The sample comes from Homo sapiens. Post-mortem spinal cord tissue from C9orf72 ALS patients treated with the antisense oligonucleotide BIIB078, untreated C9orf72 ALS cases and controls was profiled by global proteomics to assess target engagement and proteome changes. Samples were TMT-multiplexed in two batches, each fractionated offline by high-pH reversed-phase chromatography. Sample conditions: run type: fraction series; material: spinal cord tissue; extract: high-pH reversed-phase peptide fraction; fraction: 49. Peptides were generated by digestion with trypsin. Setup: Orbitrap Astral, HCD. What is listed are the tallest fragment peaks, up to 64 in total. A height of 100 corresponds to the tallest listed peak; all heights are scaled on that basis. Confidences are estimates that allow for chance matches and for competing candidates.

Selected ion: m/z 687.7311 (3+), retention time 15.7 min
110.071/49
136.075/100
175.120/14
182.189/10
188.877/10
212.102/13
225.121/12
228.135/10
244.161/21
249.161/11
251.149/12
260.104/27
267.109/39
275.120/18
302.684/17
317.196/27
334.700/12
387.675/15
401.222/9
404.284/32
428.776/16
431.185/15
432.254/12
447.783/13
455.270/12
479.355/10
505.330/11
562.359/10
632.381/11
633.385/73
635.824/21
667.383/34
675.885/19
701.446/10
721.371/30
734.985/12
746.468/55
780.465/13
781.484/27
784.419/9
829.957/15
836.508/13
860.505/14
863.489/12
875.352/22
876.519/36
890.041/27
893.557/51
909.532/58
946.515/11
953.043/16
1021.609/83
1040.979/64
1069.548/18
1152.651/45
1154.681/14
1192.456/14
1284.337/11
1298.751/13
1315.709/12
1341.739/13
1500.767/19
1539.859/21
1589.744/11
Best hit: [TMTpro]-VTQLYMQLLHEIIR - confident, 99%
Modifications: a TMTpro tag on the N-terminus; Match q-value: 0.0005; Residues whose order the peaks leave open: H10-I13
Annotation: y1 +R = 175.120, y5 = 667.383, y6 +L = 780.465, y7 +L = 893.557, y8 +Q = 1021.609, y9 +M = 1152.651, y10 +Y = 1315.709, b1 +[TMTpro]-V = 404.284, b2 +T = 505.330, b3 +Q = 633.385, b4 +L = 746.468, b5 +Y = 909.532, y7-NH3 = 876.519, LH internal = 251.149, MQ internal = 260.104, HE internal = 267.109, Imm-H = 110.071, Imm-Y = 136.075